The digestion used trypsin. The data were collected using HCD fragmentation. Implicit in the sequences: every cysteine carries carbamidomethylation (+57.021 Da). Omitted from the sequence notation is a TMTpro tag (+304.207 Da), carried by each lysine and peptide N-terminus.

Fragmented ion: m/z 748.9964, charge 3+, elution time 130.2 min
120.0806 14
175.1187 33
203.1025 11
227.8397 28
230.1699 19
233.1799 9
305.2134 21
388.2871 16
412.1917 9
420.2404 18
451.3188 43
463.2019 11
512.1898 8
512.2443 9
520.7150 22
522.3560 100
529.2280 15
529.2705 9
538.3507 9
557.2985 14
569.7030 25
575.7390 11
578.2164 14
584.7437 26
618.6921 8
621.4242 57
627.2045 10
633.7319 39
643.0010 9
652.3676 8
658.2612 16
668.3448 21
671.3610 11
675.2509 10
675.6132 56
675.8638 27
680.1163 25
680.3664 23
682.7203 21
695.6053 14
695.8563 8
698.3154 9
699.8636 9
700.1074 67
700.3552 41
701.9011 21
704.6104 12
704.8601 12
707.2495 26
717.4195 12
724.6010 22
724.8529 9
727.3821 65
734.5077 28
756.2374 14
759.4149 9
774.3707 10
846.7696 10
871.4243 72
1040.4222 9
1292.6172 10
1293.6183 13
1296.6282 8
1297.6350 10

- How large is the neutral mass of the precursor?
  Taking the proton mass 1.00728 off the m/z and then multiplying by 3 gives 2243.967 Da.

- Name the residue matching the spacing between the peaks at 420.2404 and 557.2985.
  The gap comes to 137.0581. The residue that fits is histidine (H), residue mass 137.0589.

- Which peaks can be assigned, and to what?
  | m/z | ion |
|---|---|
| 305.2134 | tag ion |
| 420.2404 | b1 |
| 451.3188 | y1 |
| 512.1898 | b6-H3PO4 2+ |
| 522.3560 | y2 |
| 557.2985 | b2 |
| 569.7030 | b7-H3PO4 2+ |
| 618.6921 | b7 2+ |
| 621.4242 | y3 |
| 633.7319 | b8-H3PO4 2+ |
| 682.7203 | b8 2+ |
| 707.2495 | b9-H3PO4 2+ |
| 734.5077 | y4 |
| 756.2374 | b9 2+ |

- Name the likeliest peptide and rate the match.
    DHS(+79.97)DS(+79.97)DDQM(+15.99)LVAK, 99%